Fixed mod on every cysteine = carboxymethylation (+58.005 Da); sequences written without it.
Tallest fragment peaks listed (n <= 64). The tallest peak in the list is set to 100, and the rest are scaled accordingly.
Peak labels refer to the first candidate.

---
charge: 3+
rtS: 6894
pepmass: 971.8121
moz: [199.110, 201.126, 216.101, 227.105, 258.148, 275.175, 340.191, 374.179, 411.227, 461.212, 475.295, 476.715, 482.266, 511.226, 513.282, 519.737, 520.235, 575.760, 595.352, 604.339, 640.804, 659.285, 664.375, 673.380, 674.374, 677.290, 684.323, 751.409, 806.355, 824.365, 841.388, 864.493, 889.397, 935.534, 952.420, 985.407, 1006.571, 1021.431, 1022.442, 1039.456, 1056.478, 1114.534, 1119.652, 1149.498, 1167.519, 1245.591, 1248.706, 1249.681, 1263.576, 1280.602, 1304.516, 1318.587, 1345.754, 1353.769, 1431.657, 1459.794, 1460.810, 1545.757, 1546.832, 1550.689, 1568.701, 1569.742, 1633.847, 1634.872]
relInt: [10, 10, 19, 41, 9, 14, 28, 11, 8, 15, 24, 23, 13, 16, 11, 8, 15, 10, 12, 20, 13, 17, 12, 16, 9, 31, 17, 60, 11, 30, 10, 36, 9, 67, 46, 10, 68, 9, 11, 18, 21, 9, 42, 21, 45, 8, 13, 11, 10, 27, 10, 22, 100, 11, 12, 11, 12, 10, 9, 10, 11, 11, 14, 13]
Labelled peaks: 275.18 y2, 475.30 y4, 604.34 y5, 751.41 y6, 864.49 y7, 935.53 y8, 1006.57 y9, 1119.65 y10, 1248.71 y11, 1345.75 y12, 673.38 y12^2, 1459.79 y13, 1546.83 y14, 461.21 b4, 677.29 b6, 824.37 b7, 952.42 b8, 1039.46 b9, 1167.52 b10, 1280.60 b11, 1568.70 b14, 258.15 y2-17, 664.38 y12-18^2, 659.29 b6-18, 806.36 b7-18, 1149.50 b10-18, 1263.58 b11-17, 1550.69 b14-18, 199.11 PE-28 internal, 201.13 IS internal, 216.10 QS internal, 227.11 PE internal, 340.19 PEL internal, 374.18 PLM(diox) internal, 411.23 PELA internal, 482.27 PELAA internal, 595.35 PELAAI internal
Putative peptide: SPLM(diox)SEFQSQISSNPELAAIFESIQK (80%); or PSLM(diox)SEFQSQISSNPELAAIFESIQK (5%); or something else (15%)
The order of two neighbouring residues is in doubt.

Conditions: Taxon: Sus scrofa. Experimental condition: material: small intestinal submucosa; treatment: decellularized (commercial). The proteins had been digested by trypsin. The instrument was Orbitrap Fusion.